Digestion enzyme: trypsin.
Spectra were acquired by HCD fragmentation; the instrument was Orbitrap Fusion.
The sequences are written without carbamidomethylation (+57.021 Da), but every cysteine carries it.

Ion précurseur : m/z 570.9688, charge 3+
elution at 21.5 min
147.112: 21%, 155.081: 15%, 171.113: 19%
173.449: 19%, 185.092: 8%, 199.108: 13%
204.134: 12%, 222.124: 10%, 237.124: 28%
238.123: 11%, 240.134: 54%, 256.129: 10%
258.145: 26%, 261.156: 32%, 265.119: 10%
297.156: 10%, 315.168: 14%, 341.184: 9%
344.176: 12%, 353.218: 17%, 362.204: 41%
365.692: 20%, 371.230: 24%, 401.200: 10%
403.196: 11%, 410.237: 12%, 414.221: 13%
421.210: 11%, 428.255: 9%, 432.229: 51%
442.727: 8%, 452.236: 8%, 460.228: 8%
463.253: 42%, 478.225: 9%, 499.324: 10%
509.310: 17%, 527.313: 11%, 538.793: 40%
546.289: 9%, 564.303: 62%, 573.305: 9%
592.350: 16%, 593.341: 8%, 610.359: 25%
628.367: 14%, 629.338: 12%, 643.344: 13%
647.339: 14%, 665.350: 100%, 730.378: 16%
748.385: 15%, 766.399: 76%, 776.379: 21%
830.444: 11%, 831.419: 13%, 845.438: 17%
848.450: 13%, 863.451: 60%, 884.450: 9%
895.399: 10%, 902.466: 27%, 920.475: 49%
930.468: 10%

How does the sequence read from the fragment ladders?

The precursor at m/z 570.9688 with charge 3+ has a neutral mass of 1709.885 Da.

y fragments, read from the C-terminus, starting with one water and one proton (19.018):
y1 147.112: +128.094 = K
y2 204.134: +57.022 = G
y3 261.156: +57.022 = G
y4 362.204: +101.048 = T
y5 463.253: +101.049 = T
y6 564.303: +101.050 = T
y7 665.350: +101.047 = T
y8 766.399: +101.049 = T
y9 863.451: +97.052 = P
y10 920.475: +57.024 = G
Beyond the last y ion, up to the whole peptide (MH+): 790.42 = an unassigned stretch

b ladder from the N-terminus, baseline proton = 1.007:
b2 258.145: +257.138 = a gap that fits E + K, or R + T (order open)
b3 371.230: +113.085 = L/I
b4 428.255: +57.025 = G
b5 527.313: +99.058 = V
b6 628.367: +101.054 = T
b8 848.450: +220.083 = a gap that fits G + Y (order open)

Joining the ladders at b 628.367 and y 920.475: 163.06 = Y

Result: [257.138 Da]LGVTYGPTTTTTGGK, incomplete where a mass is shown. L is written for L/I.

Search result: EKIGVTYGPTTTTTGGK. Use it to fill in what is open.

Gap 257.138 -> EK (257.138)
Peptide mass: 1709.884 Da (calculated).

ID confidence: 99%
Peak annotations: y1 = 147.112, y2 = 204.134, y3 = 261.156, y4 = 362.204, y5 = 463.253, y6 = 564.303, y7 = 665.350, y8 = 766.399, y9 = 863.451, y9++ = 432.229, y10 = 920.475, b2 = 258.145, b3 = 371.230, b4 = 428.255, b5 = 527.313, b6 = 628.367, b8 = 848.450, y6-H2O = 546.289, y7-H2O = 647.339, y8-H2O = 748.385, y9-H2O = 845.438, y10-H2O = 902.466, b2-H2O = 240.134, b3-H2O = 353.218, b4-H2O = 410.237, b5-H2O = 509.310, b6-H2O = 610.359, b8-H2O = 830.444, b8-NH3 = 831.419, a5 = 499.324, int. GP = 155.081, int. IG = 171.113, int. PT = 199.108, int. TY-CO = 237.124, int. GPT = 256.129, int. TY = 265.119, int. GVTY = 421.210